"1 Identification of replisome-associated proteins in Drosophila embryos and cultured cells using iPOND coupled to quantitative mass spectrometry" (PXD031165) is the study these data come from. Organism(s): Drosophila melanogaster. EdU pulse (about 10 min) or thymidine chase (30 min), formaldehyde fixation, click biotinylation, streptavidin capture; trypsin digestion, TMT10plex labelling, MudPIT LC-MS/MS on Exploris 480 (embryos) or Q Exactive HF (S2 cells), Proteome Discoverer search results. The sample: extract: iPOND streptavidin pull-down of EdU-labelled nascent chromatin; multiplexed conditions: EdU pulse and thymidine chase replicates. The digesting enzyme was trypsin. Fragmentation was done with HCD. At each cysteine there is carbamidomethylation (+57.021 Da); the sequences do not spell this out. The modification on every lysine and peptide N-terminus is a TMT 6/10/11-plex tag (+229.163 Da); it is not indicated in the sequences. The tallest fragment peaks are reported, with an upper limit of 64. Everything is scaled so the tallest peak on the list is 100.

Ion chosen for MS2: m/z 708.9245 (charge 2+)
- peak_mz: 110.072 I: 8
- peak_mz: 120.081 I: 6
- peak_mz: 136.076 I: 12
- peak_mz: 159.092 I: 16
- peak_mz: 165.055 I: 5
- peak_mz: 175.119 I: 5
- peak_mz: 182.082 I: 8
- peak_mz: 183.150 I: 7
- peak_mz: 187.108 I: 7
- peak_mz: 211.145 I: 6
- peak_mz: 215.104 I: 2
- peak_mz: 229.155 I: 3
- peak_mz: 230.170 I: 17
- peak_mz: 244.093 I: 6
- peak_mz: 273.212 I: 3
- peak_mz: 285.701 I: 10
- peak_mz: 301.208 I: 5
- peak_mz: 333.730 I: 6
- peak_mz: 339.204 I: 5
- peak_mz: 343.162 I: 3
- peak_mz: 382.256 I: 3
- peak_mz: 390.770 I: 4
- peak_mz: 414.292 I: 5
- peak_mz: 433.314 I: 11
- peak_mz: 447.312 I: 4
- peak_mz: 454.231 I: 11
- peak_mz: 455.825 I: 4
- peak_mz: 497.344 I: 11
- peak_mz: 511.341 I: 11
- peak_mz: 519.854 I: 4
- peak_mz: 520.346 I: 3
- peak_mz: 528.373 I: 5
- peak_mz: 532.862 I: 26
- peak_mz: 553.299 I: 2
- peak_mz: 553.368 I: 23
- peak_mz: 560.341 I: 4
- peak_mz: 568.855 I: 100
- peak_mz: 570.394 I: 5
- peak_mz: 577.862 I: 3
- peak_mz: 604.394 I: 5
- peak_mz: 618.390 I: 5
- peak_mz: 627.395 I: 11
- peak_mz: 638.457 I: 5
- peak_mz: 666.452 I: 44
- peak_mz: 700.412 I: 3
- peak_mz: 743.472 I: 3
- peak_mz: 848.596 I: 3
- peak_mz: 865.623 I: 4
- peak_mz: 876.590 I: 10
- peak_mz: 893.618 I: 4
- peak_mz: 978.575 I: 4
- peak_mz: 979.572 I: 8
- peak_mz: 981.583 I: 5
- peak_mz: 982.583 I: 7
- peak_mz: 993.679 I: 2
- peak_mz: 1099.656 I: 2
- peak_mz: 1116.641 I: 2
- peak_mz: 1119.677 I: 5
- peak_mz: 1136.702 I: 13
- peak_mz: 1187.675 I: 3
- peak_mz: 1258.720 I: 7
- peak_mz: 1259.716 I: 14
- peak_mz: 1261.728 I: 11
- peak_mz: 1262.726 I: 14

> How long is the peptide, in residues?
It contains 10 residues.

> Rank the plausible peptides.
ALRLPLQDVY [99%]

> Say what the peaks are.
136.076 is immonium Y; 182.082 is y(1); 183.150 is internal LP-CO; 187.108 is internal DV-CO; 211.145 is internal LP; 215.104 is internal DV; 230.170 is intact tag; 244.093 is internal QD; 273.212 is a(1); 301.208 is b(1); 339.204 is internal PLQ; 343.162 is internal QDV; 382.256 is b(5)-NH3^2; 390.770 is b(5)^2; 414.292 is b(2); 447.312 is b(6)^2; 454.231 is internal PLQD; 511.341 is b(7)^2; 553.299 is internal PLQDV; 553.368 is b(3)-NH3; 560.341 is b(8)-NH3^2; 568.855 is b(8)^2; 570.394 is b(3); 618.390 is b(9)^2; 666.452 is b(4)-NH3; 700.412 is parent-NH3^2; 865.623 is a(6); 876.590 is b(6)-NH3; 893.618 is b(6); 1116.641 is y(9); 1119.677 is b(8)-NH3; 1136.702 is b(8)

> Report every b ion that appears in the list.
b1, b2, b3, b5, b6, b7, b8 and b9.